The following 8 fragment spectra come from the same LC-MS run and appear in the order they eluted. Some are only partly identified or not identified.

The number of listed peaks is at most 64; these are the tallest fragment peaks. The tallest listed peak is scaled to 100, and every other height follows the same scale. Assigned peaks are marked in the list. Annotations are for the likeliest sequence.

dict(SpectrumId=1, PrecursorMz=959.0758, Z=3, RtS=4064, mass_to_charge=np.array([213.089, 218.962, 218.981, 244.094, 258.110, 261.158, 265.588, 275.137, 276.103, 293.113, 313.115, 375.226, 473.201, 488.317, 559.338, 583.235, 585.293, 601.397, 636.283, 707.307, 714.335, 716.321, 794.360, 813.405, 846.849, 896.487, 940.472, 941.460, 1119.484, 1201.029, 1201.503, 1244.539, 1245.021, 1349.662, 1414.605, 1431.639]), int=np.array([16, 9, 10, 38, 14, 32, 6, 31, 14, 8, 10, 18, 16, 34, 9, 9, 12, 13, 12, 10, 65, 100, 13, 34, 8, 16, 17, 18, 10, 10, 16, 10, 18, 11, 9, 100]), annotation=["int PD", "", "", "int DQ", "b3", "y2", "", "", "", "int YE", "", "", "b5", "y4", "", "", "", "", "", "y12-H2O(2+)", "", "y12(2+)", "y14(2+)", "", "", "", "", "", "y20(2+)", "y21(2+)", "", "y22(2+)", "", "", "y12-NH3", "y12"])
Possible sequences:
1) AADQSYEDGGEYGVPDEEDENDVKNK picked at isotope +2: 90%
Mods: none | Explained intensity: 54% | Source protein: Ubiquinone biosynthesis protein (NEMVEDRAFT_v1g193777, A7SUS2) | Position in protein: 64-89

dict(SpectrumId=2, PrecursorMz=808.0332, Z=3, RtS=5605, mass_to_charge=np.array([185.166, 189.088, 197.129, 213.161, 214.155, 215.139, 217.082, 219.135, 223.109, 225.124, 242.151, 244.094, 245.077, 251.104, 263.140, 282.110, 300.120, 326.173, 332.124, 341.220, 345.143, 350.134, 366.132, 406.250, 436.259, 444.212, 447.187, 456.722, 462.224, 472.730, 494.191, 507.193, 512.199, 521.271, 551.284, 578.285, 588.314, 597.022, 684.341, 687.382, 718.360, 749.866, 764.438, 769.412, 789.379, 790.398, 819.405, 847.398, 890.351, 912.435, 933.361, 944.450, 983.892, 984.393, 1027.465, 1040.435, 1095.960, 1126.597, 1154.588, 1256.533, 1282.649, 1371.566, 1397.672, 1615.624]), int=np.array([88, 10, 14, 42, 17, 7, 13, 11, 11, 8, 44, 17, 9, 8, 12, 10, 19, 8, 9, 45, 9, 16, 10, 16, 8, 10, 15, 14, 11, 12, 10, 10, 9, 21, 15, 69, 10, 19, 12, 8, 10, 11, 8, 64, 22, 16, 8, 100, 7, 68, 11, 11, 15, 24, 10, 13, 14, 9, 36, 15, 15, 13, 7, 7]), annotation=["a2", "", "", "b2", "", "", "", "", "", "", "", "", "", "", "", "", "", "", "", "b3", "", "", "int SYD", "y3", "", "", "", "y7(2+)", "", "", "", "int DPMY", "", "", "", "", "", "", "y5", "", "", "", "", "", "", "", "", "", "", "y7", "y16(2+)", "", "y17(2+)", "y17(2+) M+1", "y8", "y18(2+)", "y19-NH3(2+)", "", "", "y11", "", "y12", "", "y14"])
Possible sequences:
1) VLQLTSYDEDGGDDPMYDMKK picked at isotope +2: 99%
Mods: none | Explained intensity: 35% | Source protein: Vinculin (NEMVEDRAFT_v1g245872, A7SKI3) | Position in protein: 244-264

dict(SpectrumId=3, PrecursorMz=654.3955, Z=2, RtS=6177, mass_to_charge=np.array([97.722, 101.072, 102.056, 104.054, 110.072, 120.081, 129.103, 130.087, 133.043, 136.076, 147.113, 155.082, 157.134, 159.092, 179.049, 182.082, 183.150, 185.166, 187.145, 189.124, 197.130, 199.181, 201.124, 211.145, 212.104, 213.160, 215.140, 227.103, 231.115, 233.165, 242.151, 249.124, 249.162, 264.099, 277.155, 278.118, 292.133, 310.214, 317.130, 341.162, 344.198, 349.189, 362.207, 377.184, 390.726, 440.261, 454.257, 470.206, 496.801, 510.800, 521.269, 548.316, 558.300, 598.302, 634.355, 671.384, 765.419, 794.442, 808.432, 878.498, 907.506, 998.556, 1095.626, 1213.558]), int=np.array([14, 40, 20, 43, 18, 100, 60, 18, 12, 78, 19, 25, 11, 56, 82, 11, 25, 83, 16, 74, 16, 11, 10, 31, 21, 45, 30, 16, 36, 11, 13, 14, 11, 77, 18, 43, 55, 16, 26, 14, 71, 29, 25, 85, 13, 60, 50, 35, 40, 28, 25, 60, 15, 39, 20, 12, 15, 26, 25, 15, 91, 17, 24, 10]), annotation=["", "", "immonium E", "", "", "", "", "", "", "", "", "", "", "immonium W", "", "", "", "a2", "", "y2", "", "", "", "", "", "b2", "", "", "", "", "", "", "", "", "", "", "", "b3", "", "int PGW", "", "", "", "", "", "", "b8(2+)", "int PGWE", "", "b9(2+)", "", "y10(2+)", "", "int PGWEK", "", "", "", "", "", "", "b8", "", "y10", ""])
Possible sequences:
1) LVPGWEKPIVIG: 45%

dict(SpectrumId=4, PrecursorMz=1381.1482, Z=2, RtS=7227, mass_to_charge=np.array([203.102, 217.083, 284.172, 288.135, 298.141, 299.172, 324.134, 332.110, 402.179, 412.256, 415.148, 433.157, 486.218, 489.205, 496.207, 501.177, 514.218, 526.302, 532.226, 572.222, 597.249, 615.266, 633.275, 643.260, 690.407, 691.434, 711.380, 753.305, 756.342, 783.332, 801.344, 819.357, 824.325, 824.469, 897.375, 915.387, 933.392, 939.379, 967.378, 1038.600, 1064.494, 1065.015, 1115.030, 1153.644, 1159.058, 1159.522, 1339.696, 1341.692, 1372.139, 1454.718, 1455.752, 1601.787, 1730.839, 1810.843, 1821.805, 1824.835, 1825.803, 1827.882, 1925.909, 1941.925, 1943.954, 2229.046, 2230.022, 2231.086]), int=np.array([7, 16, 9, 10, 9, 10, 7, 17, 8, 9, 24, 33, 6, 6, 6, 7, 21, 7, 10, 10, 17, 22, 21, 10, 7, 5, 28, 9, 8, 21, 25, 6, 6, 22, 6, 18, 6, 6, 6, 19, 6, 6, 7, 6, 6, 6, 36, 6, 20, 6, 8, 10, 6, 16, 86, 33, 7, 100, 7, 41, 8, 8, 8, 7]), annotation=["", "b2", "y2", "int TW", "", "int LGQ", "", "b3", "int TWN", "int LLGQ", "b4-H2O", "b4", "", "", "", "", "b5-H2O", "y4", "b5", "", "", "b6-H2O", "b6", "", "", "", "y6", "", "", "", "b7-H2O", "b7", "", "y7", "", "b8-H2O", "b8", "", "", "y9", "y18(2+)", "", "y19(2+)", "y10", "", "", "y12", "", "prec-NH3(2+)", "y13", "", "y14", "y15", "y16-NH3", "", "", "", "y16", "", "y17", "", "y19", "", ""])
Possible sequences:
1) SEDTVTWNPEFDGEDTLLGQIEHK picked at isotope +1: 99%
Mods: none | Explained intensity: 64% | Source protein: Nucleophosmin (NEMVEDRAFT_v1g241784, A7RZK8) | Position in protein: 17-40

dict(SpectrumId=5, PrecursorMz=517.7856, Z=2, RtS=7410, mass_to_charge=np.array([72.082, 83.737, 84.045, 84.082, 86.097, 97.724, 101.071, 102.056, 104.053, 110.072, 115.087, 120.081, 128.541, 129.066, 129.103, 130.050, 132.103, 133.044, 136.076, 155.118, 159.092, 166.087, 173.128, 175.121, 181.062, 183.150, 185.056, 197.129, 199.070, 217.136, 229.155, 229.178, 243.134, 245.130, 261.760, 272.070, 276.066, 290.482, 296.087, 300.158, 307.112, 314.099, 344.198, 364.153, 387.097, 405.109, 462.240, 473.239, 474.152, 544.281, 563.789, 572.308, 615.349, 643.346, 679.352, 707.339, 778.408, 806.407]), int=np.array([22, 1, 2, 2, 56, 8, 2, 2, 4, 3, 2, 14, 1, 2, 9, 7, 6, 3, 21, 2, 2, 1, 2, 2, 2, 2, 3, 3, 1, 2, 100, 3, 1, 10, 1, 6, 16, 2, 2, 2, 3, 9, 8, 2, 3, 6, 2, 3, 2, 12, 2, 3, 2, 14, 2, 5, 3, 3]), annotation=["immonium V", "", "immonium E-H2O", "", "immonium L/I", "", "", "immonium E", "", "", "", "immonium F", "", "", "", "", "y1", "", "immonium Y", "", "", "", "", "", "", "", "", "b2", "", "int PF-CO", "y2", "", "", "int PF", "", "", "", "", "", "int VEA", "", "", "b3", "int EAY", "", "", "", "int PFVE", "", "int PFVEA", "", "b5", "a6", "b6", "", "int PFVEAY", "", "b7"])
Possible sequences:
1) VPFVEAYPL: 98%
Mods: none | Explained intensity: 71% | Source protein: Sulfotransferase domain-containing protein (NEMVEDRAFT_v1g106239, A7S681) | Position in protein: 54-62 | Peptide ends: one end was not made by the enzyme

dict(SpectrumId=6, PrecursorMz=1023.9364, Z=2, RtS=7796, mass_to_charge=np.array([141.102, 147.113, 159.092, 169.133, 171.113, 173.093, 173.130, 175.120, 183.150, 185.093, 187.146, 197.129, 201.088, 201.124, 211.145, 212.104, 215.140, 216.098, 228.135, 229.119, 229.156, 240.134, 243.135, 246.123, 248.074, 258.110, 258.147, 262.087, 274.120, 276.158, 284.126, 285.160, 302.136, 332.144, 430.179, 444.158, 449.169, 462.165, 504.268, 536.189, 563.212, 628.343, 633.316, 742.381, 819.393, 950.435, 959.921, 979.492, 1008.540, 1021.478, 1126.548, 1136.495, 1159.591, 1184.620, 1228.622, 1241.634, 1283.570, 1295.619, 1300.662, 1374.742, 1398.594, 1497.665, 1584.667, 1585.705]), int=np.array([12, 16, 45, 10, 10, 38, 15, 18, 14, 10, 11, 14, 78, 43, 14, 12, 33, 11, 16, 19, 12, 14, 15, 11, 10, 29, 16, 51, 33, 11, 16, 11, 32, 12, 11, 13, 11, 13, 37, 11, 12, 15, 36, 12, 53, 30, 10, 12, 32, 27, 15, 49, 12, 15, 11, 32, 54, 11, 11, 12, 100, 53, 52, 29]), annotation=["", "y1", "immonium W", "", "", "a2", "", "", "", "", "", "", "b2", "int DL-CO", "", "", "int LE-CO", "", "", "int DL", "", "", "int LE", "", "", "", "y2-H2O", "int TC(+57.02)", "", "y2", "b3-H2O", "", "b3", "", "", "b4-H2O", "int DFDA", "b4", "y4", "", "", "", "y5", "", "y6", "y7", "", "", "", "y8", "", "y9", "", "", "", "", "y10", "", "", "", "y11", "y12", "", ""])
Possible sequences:
1) AETC(+57.02)SVDFDAMWEDLEK picked at isotope +1: 99%
Mods: carbamidomethylation on C4 | Explained intensity: 59% | Source protein: Aspartate aminotransferase (NEMVEDRAFT_v1g246662, A7SPW2) | Position in protein: 162-178

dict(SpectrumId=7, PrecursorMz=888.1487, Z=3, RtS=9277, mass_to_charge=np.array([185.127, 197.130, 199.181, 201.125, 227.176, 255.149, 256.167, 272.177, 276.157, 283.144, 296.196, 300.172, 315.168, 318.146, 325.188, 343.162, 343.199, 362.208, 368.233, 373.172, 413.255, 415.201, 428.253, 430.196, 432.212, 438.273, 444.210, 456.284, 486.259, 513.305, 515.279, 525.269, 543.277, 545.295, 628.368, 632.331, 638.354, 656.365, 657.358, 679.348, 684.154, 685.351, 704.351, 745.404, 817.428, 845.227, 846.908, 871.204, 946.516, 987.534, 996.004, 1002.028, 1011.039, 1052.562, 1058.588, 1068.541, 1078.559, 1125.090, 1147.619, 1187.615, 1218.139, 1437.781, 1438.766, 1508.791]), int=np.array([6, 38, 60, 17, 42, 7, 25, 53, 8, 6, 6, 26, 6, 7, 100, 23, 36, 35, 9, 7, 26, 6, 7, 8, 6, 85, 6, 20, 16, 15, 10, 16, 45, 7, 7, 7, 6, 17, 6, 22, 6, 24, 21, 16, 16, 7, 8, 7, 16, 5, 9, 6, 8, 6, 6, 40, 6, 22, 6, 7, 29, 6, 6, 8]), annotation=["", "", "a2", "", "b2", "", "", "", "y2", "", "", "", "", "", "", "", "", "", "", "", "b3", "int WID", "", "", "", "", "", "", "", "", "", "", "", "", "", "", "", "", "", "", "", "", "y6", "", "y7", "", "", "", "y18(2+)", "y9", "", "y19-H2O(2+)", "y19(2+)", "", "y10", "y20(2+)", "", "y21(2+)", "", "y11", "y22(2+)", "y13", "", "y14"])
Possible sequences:
1) ILWIDEGNLVAHIEAGIIGEELEK picked at isotope +1: 99%
Mods: none | Explained intensity: 29% | Source protein: Alkylglycerone-phosphate synthase (NEMVEDRAFT_v1g240794, A7RUJ7) | Position in protein: 217-240

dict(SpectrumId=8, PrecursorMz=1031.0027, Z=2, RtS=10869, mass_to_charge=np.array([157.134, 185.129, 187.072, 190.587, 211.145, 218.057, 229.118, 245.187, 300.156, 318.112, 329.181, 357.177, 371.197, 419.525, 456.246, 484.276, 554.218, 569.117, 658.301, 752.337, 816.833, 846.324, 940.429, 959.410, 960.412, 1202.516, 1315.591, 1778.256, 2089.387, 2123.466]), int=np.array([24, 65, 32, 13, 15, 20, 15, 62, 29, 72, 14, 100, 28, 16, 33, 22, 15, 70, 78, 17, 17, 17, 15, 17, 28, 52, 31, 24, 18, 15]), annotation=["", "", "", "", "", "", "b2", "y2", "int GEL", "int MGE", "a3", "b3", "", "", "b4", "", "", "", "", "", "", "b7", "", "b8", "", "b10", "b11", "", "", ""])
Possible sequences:
1) VEQVC(+57.02)DDLDQLMGELALL: 90%
Mods: carbamidomethylation on C5 | Explained intensity: 45% | Source protein: Vinculin (NEMVEDRAFT_v1g245872, A7SKI3) | Position in protein: 317-334 | Peptide ends: one end was not made by the enzyme

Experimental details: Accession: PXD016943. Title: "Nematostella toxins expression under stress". Biological source: Nematostella vectensis. Sample conditions: material: whole polyps (3 females pooled); strain: North Carolina population; treatment: control (20 °C, normal conditions). The digestion used trypsin. Which instrument and fragmentation? Q Exactive and HCD.